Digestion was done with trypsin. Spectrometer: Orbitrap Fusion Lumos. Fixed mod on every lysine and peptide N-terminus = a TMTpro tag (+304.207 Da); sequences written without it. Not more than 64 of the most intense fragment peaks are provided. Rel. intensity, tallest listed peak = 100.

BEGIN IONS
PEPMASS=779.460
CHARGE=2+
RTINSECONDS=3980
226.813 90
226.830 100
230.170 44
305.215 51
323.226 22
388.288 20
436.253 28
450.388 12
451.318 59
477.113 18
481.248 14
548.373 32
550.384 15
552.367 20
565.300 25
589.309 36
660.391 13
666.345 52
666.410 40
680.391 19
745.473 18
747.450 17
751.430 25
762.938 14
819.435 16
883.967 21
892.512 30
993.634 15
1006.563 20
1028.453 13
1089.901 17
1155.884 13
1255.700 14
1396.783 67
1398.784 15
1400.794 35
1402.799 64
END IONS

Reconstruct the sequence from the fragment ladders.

The neutral mass of the precursor (m/z 779.460, 2+) is 1556.905 Da.

y series (read from the C-terminus; start 19.018, water plus a proton):
y1 451.318: +432.300 = K(+304.21)
y2 552.367: +101.049 = T
y3 666.410: +114.043 = N
y(n) 993.634: +327.224 = unidentified residues
From the final y ion to the whole peptide (MH+): 564.28 = a gap, perhaps E + M, after taking off the terminal +304.21

b series, reading in from the N-terminus, initial value a proton (1.007):
b1 436.253: +435.246 = M with the terminal +304.21
b2 565.300: +129.047 = a mass that would fit E
b3 666.345: +101.045 = T
b5 892.512: +226.167 = a mass that would fit L/I + L/I
b6 1006.563: +114.051 = N
(MH+ - H2O) less the final b ion: 533.34 = a gap, perhaps K(+304.21) + T

From these steps alone: M[129.047 Da]T[226.167 Da]NTK.

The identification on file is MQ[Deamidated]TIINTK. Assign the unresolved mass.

Q[Deamidated] accounts for the 129.047 gap (calc. 129.043).
II accounts for the 226.167 gap (calc. 226.168).
The whole peptide comes to 1556.909 Da, against 1556.905 measured.

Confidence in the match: 0.99
Assignments: 305.22 intact tag, 436.25 b1, 451.32 y1, 552.37 y2, 565.30 b2, 666.35 b3, 666.41 y3, 892.51 b5, 993.63 y6, 1006.56 b6